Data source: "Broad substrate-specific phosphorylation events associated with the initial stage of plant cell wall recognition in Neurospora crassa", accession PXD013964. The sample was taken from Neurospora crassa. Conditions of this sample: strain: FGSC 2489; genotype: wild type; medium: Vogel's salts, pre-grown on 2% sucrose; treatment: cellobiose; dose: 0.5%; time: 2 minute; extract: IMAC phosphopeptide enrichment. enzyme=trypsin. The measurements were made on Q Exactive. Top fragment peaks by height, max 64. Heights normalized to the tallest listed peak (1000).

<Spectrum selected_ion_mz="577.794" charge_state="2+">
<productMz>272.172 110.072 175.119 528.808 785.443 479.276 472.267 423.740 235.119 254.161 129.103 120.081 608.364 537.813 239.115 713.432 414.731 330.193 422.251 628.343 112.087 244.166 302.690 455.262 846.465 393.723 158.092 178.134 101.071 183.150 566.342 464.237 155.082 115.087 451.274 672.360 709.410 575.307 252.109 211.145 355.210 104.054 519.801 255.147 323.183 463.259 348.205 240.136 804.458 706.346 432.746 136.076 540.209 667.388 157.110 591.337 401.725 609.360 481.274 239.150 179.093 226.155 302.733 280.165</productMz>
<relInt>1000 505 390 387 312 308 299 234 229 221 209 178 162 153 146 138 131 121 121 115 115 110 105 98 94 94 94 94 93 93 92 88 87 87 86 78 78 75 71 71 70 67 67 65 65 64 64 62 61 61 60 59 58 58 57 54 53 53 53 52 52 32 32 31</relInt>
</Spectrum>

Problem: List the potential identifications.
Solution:
1) LPHTPRT[Phospho]PR - 98%

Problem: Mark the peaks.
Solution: 110.072 is imm(H); 112.087 is imm(R-NH3); 157.110 is y1-H2O; 158.092 is y1-NH3; 175.119 is y1; 183.150 is a2; 211.145 is b2; 235.119 is int. PH; 239.115 is int. HT; 254.161 is y2-H2O; 255.147 is y2-NH3; 272.172 is y2; 330.193 is b3-H2O; 348.205 is b3; 355.210 is y3-H3PO4; 423.740 is y7-H3PO4++; 472.267 is y8-H3PO4++; 528.808 is precursor-H3PO4++; 608.364 is y5-H3PO4; 706.346 is y5; 709.410 is y6-H3PO4; 785.443 is b7-H3PO4; 846.465 is y7-H3PO4

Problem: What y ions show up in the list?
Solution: y1, y2 and y5.